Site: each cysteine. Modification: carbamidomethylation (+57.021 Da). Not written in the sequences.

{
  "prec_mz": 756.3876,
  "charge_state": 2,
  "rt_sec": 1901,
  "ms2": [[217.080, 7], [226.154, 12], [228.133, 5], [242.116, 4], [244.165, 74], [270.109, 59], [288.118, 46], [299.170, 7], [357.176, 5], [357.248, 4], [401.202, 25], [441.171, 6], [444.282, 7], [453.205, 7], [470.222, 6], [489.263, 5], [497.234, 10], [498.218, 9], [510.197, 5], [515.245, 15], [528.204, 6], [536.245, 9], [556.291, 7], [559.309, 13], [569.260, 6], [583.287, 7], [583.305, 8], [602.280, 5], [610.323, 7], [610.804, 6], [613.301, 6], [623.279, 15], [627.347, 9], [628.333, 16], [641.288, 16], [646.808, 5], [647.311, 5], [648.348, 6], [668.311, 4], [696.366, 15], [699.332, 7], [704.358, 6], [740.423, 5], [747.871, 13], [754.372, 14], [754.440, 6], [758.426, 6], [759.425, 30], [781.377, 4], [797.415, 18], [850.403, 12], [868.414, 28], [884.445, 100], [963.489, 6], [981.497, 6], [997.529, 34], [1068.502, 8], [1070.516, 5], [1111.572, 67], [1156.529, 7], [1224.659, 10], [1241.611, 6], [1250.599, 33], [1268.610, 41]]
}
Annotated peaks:
- 244.17: y2 +PK
- 357.25: y3 +I
- 444.28: y4 +S
- 559.31: y5 +D
- 696.37: y6 +H
- 797.42: y7 +T
- 884.45: y8 +S
- 997.53: y9 +I
- 1111.57: y10 +N
- 556.29: y10 2+
- 1224.66: y11 +L
- 648.35: y12 2+ +A
- 217.08: b2 +DT
- 288.12: b3 +A
- 401.20: b4 +L
- 515.25: b5 +N
- 628.33: b6 +I
- 1068.50: b10
- 1268.61: b12 +SI
- 226.15: y2-H2O
- 270.11: b3-H2O
- 497.23: b5-H2O
- 498.22: b5-NH3
- 610.32: b6-H2O
- 569.26: b11-H2O 2+
- 1250.60: b12-H2O
- 747.87: precursor-NH3 2+
- 228.13: int(LN)
- 299.17: int(ALN)
- 441.17: int(STHD)
- 453.21: int(HDSI)
Proposed peptide: DTALNISTHDSIPK
How sure: very high, 99%
Alternatives: none in contention
Elemental formula: C64H106N18O24
Theoretical neutral mass: 1510.7627 Da
Bonds covered: 11 of 13
Order not shown by the fragments: D1-T2, P13-K14

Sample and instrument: The sample comes from Arabidopsis thaliana. The sample: extract: IgG bead affinity purification, in-gel tryptic digest. The protease here was trypsin. Acquired on maXis.